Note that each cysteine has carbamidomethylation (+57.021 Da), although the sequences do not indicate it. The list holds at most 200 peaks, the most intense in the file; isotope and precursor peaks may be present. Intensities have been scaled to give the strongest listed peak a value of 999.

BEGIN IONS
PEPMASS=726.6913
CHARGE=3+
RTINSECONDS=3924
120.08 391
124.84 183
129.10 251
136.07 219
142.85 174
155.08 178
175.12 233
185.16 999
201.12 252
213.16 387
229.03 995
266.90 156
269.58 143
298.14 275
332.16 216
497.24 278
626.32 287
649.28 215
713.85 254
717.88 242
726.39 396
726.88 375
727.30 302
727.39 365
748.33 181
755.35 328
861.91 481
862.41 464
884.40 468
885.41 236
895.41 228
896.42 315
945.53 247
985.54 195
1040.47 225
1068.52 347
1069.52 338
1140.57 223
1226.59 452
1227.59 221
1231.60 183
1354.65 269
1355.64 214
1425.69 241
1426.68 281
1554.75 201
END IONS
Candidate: VIENPAEAQSAALEEGHAWR
How sure: 0.99
PTMs: none
Monoisotopic mass: 2177.0501 Da
Intensity explained: 48%
Cleavages seen: 11 of 19
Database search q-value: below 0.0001
Protein: Growth factor receptor-bound protein 10 (GRB10, Q13322)
Assignments:
185.16	a2
861.91	y16²⁺
884.40	y7
862.41	y16²⁺ M+1
1226.59	y11
213.16	b2
1068.52	y9
1069.52	y9 M+1
755.35	y6
626.32	y5
497.24	int PAEAQ
298.14	int PAE
1354.65	y12
1425.69	y13
885.41	y7 M+1
175.12	y1
1227.59	y11 M+1
1355.64	y12 M+1
1554.75	y14

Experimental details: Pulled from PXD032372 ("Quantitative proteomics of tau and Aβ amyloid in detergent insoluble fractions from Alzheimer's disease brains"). Taxon: Homo sapiens. Recorded for this sample: material: frontal cortex; clinical group: Alzheimer's disease. Digestion protease: trypsin. The instrument was Orbitrap Eclipse, and the fragmentation method was HCD.